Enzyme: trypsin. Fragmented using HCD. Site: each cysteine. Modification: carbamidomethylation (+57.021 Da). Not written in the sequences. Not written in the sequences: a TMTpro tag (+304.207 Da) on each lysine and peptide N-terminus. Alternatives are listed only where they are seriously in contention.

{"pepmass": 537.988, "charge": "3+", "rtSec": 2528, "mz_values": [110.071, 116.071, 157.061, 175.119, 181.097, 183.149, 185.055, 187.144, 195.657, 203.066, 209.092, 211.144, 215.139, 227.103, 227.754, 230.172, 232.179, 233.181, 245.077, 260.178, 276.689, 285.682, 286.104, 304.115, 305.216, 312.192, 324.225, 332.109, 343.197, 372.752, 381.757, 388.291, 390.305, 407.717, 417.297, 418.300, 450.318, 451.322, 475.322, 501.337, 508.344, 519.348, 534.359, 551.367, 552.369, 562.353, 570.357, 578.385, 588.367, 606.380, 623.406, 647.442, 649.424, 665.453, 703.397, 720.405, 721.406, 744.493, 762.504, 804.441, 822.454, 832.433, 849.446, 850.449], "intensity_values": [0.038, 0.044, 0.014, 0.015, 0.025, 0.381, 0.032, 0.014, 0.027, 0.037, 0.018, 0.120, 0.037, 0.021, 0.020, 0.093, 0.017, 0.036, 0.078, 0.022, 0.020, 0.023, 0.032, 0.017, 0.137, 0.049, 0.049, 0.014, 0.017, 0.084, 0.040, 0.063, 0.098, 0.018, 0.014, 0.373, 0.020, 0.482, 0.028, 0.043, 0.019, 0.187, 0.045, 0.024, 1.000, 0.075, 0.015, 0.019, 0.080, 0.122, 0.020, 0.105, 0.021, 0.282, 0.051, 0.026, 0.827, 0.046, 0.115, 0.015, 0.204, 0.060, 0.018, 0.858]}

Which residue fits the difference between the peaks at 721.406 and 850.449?
The residue matching the gap of 129.043 is glutamate (E), residue mass 129.043.

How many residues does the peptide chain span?
9 residues in total.

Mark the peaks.
451.322 is y1; 552.369 is y2; 276.689 is y2++; 665.453 is y3; 762.504 is y4; 381.757 is y4++; 418.300 is b1; 519.348 is b2; 606.380 is b3; 721.406 is b4; 850.449 is b5; 534.359 is y2-H2O; 647.442 is y3-H2O; 324.225 is y3-H2O++; 744.493 is y4-H2O; 372.752 is y4-H2O++; 501.337 is b2-H2O; 588.367 is b3-H2O; 703.397 is b4-H2O; 832.433 is b5-H2O; 390.305 is a1; 578.385 is a3; 822.454 is a5; 183.149 is internal-PL-CO; 185.055 is internal-SD-H2O; 187.144 is internal-LT-CO; 203.066 is internal-SD; 209.092 is internal-EP-H2O; 211.144 is internal-PL; 215.139 is internal-LT; 227.103 is internal-EP; 245.077 is internal-DE; 286.104 is internal-TSD-H2O; 304.115 is internal-TSD; 312.192 is internal-PLT; 332.109 is internal-SDE; 305.216 is whole tag

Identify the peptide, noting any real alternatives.
ITSDEPLTK
Match probability: 0.99

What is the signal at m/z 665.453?
That peak, m/z 665.453, is y3: the last 3 residues (LTK), charge 1+.

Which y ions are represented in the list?
y1, y2, y3 and y4.

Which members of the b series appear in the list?
b1, b2, b3, b4 and b5.